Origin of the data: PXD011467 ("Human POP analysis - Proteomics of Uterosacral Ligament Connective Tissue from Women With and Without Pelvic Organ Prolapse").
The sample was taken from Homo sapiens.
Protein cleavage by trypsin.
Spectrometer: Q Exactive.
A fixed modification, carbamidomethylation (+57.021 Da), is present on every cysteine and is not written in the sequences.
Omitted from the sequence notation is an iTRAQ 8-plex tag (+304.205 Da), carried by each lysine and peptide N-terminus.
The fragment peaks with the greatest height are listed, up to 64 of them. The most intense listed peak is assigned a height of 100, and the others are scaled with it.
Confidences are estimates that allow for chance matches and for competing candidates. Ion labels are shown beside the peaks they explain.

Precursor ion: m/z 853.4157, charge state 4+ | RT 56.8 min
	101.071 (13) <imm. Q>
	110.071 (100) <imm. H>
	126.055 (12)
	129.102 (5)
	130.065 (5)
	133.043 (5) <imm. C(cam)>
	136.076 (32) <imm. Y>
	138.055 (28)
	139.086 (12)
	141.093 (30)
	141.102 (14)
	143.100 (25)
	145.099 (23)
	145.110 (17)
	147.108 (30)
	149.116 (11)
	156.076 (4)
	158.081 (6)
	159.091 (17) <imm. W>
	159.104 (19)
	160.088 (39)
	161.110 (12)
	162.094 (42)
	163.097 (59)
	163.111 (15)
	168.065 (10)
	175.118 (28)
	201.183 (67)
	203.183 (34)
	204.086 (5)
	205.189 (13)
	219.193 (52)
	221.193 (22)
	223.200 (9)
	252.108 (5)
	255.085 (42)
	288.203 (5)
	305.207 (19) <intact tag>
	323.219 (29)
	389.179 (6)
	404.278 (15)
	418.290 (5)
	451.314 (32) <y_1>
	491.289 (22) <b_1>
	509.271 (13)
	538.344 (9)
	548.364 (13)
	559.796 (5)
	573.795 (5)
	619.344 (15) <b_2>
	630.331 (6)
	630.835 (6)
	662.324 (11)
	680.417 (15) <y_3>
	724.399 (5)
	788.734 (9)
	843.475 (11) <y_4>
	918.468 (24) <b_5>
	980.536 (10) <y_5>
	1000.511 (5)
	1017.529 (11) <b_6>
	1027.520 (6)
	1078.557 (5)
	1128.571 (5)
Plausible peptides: {"WQQGNVFSCSVMHEALHN[Deamidated]HYTQK": "toss-up", "WQQGNVFSCSVMHEALHNHYTQK at M+1": "long shot"}
The 1 Da shift has two readings: isotope or deamidation.
Precursor neutral mass: 3409.634 Da